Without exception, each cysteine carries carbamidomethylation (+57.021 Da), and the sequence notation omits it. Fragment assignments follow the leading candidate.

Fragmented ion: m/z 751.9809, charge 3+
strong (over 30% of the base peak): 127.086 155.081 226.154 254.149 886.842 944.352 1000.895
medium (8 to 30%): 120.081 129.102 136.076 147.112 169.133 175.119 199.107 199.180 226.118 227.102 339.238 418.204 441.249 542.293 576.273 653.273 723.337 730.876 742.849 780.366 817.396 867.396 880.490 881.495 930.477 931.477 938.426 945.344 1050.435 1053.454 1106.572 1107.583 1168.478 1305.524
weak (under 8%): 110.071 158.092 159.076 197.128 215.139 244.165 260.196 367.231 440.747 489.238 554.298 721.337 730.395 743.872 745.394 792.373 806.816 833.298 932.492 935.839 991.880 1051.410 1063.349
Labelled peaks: 175.119 = y1 +R | 418.204 = y4 +GAD | 489.238 = y5 +A | 576.273 = y6 +S | 723.337 = y7 +F | 780.366 = y8 +G | 867.396 = y9 +S | 938.426 = y10 +A | 1053.454 = y11 +D | 1168.478 = y12 +D | 1305.524 = y13 +H | 653.273 = y13^2 | 806.816 = y15^2 +CF | 886.842 = y16^2 +C | 944.352 = y17^2 +D | 1000.895 = y18^2 +L | 1050.435 = y19^2 +V | 155.081 = b2 +GP | 254.149 = b3 +V | 367.231 = b4 +L | 158.092 = y1-NH3 | 935.839 = y17-NH3^2 | 991.880 = y18-H2O^2 | 127.086 = a2 | 226.154 = a3 | 339.238 = a4 | 159.076 = int(AS) | 169.133 = int(PV-CO) | 197.128 = int(PV) | 110.071 = immonium H | 120.081 = immonium F
Proposed sequence: GPVLDCCFHDDASGFSAGADR (secure)
Modified residues: only the fixed ones
Precursor error: -0.3 ppm
Share of listed intensity explained: 68%
Bonds covered: 16 of 20
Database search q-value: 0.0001
Source protein: Uncharacterized protein (AXG93_2318s1240, A0A176VNZ6)
Precursor neutral mass: 2252.921 Da

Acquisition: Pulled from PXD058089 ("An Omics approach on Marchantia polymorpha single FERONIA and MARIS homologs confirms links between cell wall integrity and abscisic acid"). The sample was obtained from Marchantia polymorpha. Recorded for this sample: run type: fraction series; material: thallus with rhizoids; pooled conditions: Tak-1, Tak-2, Mpfer-1, Mpmri-1; extract: strong cation exchange fractionation; fraction: SCX fraction 7. The enzyme used for digestion was trypsin. Mass spectrometer: Q Exactive Plus. Fragmentation method: HCD.